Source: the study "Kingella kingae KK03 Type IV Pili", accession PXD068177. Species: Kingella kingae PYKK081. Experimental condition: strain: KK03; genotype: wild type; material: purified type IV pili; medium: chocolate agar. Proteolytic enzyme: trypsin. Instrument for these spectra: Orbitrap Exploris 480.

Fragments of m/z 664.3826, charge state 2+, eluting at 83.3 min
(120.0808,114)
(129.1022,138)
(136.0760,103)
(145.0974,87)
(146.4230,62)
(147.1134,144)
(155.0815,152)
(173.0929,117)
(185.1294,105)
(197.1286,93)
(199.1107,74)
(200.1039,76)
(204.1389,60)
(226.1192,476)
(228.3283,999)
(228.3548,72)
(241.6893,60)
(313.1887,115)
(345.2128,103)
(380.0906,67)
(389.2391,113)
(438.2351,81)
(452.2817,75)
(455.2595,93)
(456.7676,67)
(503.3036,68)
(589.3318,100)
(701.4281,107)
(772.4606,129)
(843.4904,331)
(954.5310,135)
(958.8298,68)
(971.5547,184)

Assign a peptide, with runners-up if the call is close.
ATALQAALAQIEK
Confidence in the match: almost certain, 99%
Runners-up: -

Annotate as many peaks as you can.
147.1134 = y1, 389.2391 = y3, 701.4281 = y6, 772.4606 = y7, 843.4904 = y8, 971.5547 = y9, 173.0929 = b2, 129.1022 = y1-H2O, 954.5310 = y9-NH3, 155.0815 = b2-H2O, 226.1192 = b3-H2O, 145.0974 = a2, 185.1294 = int(AL), 200.1039 = int(QA), 313.1887 = int(ALQ)